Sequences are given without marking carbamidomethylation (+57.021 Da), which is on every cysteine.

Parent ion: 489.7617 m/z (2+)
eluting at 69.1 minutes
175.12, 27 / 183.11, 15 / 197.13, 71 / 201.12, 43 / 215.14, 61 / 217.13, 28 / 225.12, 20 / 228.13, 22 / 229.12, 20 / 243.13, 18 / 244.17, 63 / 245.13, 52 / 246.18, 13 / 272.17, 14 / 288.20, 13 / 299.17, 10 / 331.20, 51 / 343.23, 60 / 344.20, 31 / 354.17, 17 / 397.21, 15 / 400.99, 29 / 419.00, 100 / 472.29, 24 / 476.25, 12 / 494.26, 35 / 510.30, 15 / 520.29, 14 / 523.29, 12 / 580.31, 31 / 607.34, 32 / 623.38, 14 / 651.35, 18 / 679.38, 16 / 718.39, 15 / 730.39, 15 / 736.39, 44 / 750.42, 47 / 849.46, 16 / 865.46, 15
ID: ELELYSPK [high, 99%]
Formula: C45H71N9O15
From protein: GTPase Obg (obg, O67849)
Order taken from the database: E1-L2, P7-K8
Marked peaks: a2 (215.14); b2-H2O (225.12); b2 (243.13); y2 (244.17); y3 (331.20); b3-H2O (354.17); y4-H2O (476.25); y4 (494.26); y5 (607.34); y6-H2O (718.39); y6 (736.39)

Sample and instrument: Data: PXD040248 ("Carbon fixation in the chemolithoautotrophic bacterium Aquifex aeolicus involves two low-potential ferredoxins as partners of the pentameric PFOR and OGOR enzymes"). The sample material stems from Aquifex aeolicus. Enzyme: trypsin. The peptide ions were fragmented by HCD; the mass spectrometer was Q Exactive.